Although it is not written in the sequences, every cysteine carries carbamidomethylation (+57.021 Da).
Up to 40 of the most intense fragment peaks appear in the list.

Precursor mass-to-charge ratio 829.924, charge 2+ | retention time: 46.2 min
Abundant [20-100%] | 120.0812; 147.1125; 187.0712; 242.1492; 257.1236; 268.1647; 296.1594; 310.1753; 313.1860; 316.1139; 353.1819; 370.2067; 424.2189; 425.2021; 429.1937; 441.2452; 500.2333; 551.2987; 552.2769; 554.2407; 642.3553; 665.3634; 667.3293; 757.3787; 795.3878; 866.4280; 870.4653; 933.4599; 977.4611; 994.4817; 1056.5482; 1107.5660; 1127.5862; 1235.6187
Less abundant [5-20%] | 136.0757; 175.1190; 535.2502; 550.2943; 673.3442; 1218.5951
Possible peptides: {"(pyro)-QALQQLQAQLEDYK": "99%"}
PTMs: cyclisation to pyroglutamate on the N-terminus | Chemical formula: C73H115N19O25 | Explained intensity: 66% | Backbone bonds with an ion: 11 of 13 | Organism: Homo sapiens | Residues whose order the peaks leave open: Q1-L3
What each peak is:
* 147.1125 = y1
* 310.1753 = y2
* 425.2021 = y3
* 554.2407 = y4
* 667.3293 = y5
* 795.3878 = y6
* 866.4280 = y7
* 994.4817 = y8
* 1107.5660 = y9
* 1235.6187 = y10
* 296.1594 = b3
* 424.2189 = b4
* 552.2769 = b5
* 665.3634 = b6
* 977.4611 = y8-NH3
* 1218.5951 = y10-NH3
* 673.3442 = y11-H2O 2+
* 535.2502 = b5-NH3
* 268.1647 = a3
* 242.1492 = int(LQ)
* 257.1236 = int(QQ)
* 313.1860 = int(ALQ)
* 370.2067 = int(LQQ)
* 441.2452 = int(ALQQ)
* 136.0757 = Y immonium

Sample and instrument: The sample was taken from Homo sapiens. Spectra were acquired by HCD fragmentation.